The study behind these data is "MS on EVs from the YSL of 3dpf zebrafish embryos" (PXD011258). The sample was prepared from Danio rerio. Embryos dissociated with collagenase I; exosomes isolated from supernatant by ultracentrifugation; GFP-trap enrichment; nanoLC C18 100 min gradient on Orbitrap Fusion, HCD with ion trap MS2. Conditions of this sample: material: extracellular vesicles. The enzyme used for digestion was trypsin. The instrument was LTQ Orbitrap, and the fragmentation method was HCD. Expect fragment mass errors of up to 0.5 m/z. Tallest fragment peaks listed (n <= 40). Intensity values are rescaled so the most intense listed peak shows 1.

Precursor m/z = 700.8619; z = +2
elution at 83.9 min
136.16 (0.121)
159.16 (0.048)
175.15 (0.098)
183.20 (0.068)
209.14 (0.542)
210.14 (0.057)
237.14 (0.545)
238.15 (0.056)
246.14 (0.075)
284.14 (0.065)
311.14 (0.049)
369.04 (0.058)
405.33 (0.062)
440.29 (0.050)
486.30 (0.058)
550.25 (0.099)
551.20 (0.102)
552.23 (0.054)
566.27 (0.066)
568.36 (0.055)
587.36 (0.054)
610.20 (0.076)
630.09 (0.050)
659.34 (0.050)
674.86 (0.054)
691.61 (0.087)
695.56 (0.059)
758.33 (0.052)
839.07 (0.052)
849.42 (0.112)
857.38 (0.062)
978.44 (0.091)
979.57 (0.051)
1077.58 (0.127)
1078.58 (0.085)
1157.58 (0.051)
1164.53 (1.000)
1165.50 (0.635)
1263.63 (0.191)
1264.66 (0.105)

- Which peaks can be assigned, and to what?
  175.15: y1
209.14: a2
237.14: b2
405.33: b4-H2O
550.25: y4
552.23: b5
691.61: parent-H2O(2+)
849.42: y7
978.44: y8
979.57: y8+i
1077.58: y9
1078.58: y9+i
1164.53: y10
1165.50: y10+i
1263.63: y11
1264.66: y11+i

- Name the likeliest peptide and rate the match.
    HVSVEALDFIDR	secure, 99%

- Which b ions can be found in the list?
  b2 and b5.

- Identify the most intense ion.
  The m/z 1164.53 peak is y10, meaning the last 10 residues (SVEALDFIDR), charge 1+.

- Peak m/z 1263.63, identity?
  You are looking at y11 at m/z 1263.63, which corresponds to the last 11 residues (VSVEALDFIDR), charge 1+.

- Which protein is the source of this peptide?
  Titin isoform X1 (ttn.1, A0AC58GHJ4), residues 25811 to 25822.